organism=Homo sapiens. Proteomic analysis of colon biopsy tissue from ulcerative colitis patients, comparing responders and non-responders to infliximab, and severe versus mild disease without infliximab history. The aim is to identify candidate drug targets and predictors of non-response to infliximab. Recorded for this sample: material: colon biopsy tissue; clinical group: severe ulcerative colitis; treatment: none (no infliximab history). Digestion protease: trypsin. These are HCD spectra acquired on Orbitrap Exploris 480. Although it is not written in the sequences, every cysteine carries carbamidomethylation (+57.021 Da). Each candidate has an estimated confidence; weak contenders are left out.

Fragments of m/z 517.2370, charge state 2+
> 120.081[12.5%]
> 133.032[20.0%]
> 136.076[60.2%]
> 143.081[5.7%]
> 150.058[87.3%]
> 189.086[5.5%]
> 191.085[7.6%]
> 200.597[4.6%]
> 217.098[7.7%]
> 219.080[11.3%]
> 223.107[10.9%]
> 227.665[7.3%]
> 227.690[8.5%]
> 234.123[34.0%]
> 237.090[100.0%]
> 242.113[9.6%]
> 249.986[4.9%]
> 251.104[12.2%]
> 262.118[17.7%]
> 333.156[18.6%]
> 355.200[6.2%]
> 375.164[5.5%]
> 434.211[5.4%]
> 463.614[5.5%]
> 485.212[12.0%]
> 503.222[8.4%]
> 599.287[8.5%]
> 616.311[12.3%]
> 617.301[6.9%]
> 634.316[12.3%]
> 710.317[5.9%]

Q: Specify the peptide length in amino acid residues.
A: Peptide length = 9 residues.

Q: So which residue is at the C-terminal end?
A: Methionine, i.e. M.

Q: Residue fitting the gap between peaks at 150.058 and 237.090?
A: gap=87.032; residue=serine (S); residue mass=87.032

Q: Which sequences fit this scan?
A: NFATSLYSM, secure, 99%

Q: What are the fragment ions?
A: 120.08 immonium F | 136.08 immonium Y | 150.06 y1 | 189.09 internal TS | 219.08 y2-H2O | 223.11 internal YS-CO | 234.12 a2 | 237.09 y2 | 251.10 internal YS | 262.12 b2 | 333.16 b3 | 503.22 b5-H2O | 616.31 b6-H2O | 634.32 b6

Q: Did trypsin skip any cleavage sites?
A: Zero.

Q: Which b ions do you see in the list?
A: b2, b3 and b6.

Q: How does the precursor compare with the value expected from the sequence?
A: Expected m/z 517.2366; deviation +0.8 ppm.